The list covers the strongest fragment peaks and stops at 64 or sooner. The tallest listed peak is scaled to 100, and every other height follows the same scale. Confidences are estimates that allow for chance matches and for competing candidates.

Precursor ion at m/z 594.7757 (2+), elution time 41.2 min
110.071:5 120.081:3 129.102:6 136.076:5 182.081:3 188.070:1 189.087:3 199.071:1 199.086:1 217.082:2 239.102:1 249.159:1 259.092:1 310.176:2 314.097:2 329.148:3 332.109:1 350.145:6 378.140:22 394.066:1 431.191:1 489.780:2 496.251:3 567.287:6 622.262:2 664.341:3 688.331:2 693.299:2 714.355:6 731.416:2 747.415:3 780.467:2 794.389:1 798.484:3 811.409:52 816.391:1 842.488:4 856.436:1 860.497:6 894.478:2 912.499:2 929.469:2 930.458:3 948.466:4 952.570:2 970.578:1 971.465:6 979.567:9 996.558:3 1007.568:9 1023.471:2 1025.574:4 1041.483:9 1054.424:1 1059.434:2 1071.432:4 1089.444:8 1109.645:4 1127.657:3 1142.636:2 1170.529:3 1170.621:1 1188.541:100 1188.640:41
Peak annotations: 496.251 = y4 | 567.287 = y5 +A | 714.355 = y6 +F | 811.409 = y7 +P | 948.466 = y8 +H | 378.140 = b3 +(-17.03)-QEH | 622.262 = b5 +PF | 693.299 = b6 +A | 1023.471 = b9 +SSR | 794.389 = y7-NH3 | 930.458 = y8-H2O | 350.145 = a3 | 1188.541 = precursor | 110.071 = Imm-H | 120.081 = Imm-F
Proposed sequence: (-17.03)-QEHPFASSRF
Probability: 99%
Not ruled out: -
Monoisotopic mass: 1187.5360 Da
Mass error: +0.7 ppm
Backbone bonds with an ion: 6 of 9
Protein match: Protein transport protein Sec23B (SEC23B, Q15437)
Location: 222-231
Residues the ladder does not order: Q1-E2, S7-R9
Likely co-fragmented peptide: YLERGKLFY/2 at m/z 594.82, with 182.081 = y1 | 329.148 = y2 | 747.415 = b6 | 860.497 = b7 | 1007.568 = b8 | 1025.574 = y8

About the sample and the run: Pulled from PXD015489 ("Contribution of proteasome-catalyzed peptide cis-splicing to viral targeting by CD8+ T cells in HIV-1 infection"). The biological source of the sample is Homo sapiens. The study asks whether proteasome-catalyzed peptide cis-splicing generates HLA class I-bound HIV-1 epitopes on infected cells. HLA-I peptides were immunoprecipitated from HIV-1-infected and uninfected human cell lines (C8166 T cells and CD4.221 single HLA allele transfectants) and sequenced de novo by LC-MS/MS to find spliced viral peptides. Which protease was used? None; the peptides were measured undigested. Tandem mass spectra were obtained on Orbitrap Fusion Lumos.